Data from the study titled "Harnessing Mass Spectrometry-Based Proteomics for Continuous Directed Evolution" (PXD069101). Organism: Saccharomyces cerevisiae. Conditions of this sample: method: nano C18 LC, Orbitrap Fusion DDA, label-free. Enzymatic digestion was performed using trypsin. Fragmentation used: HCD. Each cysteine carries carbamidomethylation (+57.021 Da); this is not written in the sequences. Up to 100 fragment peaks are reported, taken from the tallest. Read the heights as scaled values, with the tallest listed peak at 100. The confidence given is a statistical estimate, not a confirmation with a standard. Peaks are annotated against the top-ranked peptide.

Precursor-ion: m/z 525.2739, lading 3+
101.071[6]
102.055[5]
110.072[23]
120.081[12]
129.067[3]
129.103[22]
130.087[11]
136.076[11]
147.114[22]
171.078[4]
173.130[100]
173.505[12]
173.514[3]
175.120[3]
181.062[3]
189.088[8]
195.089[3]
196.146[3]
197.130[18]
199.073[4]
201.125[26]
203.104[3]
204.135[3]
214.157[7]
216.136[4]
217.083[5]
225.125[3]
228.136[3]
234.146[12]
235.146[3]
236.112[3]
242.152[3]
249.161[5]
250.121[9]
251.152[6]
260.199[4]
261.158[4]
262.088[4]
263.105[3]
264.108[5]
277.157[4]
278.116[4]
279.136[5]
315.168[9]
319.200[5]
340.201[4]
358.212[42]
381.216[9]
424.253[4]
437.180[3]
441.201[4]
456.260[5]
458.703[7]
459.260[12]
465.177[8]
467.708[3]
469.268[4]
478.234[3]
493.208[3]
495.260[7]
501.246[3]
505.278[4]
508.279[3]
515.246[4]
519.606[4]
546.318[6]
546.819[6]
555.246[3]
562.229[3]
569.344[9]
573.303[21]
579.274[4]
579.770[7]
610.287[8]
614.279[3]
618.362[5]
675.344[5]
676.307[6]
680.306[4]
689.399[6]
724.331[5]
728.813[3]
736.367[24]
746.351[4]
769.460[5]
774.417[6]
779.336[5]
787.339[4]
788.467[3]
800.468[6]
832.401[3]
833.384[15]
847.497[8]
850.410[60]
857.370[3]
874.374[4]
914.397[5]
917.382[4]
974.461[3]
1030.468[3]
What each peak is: 147.114 [y1] | 319.200 [y3] | 456.260 [y4] | 569.344 [y5] | 769.460 [y7] | 546.318 [y10^2] | 217.083 [b2] | 129.103 [y1-H2O] | 130.087 [y1-NH3] | 201.125 [y2-NH3] | 199.073 [b2-H2O] | 465.177 [b4-H2O] | 562.229 [b5-H2O] | 787.339 [b7-H2O] | 874.374 [b8-H2O] | 102.055 [a1] | 189.088 [a2] | 101.071 [imm(Q)] | 110.072 [imm(H)] | 546.819 [y10^2 13C]
Candidate sequences:
  ESEHPPQSILHTAK, probability 99%
Modifications: none
Elemental formula: C68H108N20O23
Monoisotopic mass: 1572.7896 Da
From protein: Transcription elongation factor S-II (DST1, P07273)
Organism: Saccharomyces cerevisiae
Order taken from the database: E1-S2, E3-H4, P5-Q7, S8-I9, T12-A13